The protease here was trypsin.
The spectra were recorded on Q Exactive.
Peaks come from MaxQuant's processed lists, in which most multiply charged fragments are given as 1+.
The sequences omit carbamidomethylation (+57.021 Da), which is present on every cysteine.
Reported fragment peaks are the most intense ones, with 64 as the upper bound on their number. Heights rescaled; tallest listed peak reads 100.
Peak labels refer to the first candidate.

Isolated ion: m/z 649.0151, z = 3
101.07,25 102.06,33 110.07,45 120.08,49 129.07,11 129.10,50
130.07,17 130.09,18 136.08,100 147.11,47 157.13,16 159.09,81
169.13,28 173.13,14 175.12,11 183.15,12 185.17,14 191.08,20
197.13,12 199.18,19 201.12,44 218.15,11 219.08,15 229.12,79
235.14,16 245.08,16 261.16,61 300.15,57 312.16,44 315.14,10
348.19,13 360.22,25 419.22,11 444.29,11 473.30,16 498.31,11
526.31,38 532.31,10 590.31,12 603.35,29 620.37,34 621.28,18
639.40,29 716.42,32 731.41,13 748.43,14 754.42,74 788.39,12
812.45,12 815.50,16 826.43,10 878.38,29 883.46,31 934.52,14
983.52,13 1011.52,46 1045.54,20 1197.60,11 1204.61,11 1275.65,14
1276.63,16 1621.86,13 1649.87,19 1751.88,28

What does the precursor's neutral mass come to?
Result 1944.023 Da; calc: (m/z − 1.00728) × 3.

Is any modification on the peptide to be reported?
No, nothing to report.

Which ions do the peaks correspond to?
147.11 [y1+ +K]; 261.16 [y2+ +N]; 360.22 [y3+ +V]; 473.30 [y4+ +L]; 620.37 [y5+ +F]; 748.43 [y6+ +Q]; 934.52 [y7+ +W]; 526.31 [b5+]; 639.40 [b6+ +L]; 754.42 [b7+ +D]; 883.46 [b8+ +E]; 1011.52 [b9+ +Q]; 1197.60 [b10+ +W]; 129.10 [y1-H2O+]; 130.09 [y1-NH3+]; 603.35 [y5-NH3+]; 731.41 [y6-NH3+]; 1045.54 [y8-NH3+]; 590.31 [b10-H2O++]; 498.31 [a5+]; 983.52 [a9+]; 300.15 [int(ALD)]; 101.07 [Imm-Q]; 102.06 [Imm-E]; 120.08 [Imm-F]; 159.09 [Imm-W]

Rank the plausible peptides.
* ARLNALDEQWQFLVNK	0.99

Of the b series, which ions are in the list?
b5, b6, b7, b8, b9 and b10.

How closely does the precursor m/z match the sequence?
Expected m/z 649.0145; deviation +0.9 ppm.

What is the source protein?
Spectrin alpha chain, non-erythrocytic 1 (sptan1, A0A8M9PQF2), residues 1639 to 1654.